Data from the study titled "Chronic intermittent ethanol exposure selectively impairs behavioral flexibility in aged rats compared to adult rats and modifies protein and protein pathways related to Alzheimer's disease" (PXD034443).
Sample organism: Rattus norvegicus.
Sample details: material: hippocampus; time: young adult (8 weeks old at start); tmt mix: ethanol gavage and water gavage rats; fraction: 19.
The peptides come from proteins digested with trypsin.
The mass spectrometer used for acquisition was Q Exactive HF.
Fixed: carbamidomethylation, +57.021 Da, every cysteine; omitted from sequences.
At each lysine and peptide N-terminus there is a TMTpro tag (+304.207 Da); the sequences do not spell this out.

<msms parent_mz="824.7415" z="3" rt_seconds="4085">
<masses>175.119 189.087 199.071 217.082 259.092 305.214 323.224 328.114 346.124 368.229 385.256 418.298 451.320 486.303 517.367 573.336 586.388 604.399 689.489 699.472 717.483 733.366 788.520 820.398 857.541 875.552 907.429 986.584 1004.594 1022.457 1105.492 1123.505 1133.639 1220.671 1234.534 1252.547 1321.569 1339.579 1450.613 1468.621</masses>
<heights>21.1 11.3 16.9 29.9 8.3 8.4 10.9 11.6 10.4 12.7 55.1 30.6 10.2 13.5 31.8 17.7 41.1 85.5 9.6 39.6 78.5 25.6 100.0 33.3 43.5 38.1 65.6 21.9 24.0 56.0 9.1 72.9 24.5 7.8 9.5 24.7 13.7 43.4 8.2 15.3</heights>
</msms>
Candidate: IVSIASEESETDSSCSTPLR (confidence 0.99)
PTMs: only the fixed ones | Molecular formula: C95[13C]7H171N25[15N]2O41S | Calculated mass: 2471.2022 Da | Precursor error: +0.2 ppm | Backbone bonds with an ion: 18 of 19 | Residues whose order the peaks leave open: P18-L19
Identified fragments: 175.119 (y1), 189.087 (internal ST), 199.071 (internal SE-H2O), 217.082 (internal SE), 259.092 (internal EE), 305.214 (cleaved tag), 328.114 (internal SEE-H2O), 346.124 (internal SEE), 368.229 (y3-NH3), 385.256 (y3), 418.298 (b1), 486.303 (y4), 517.367 (b2), 573.336 (y5), 586.388 (b3-H2O), 604.399 (b3), 689.489 (a4), 699.472 (b4-H2O), 717.483 (b4), 733.366 (y6), 788.520 (b5), 820.398 (y7), 857.541 (b6-H2O), 875.552 (b6), 907.429 (y8), 986.584 (b7-H2O), 1004.594 (b7), 1022.457 (y9), 1105.492 (y10-H2O), 1123.505 (y10), 1133.639 (b8), 1220.671 (b9), 1234.534 (y11-H2O), 1252.547 (y11), 1321.569 (y12-H2O), 1339.579 (y12), 1450.613 (y13-H2O), 1468.621 (y13)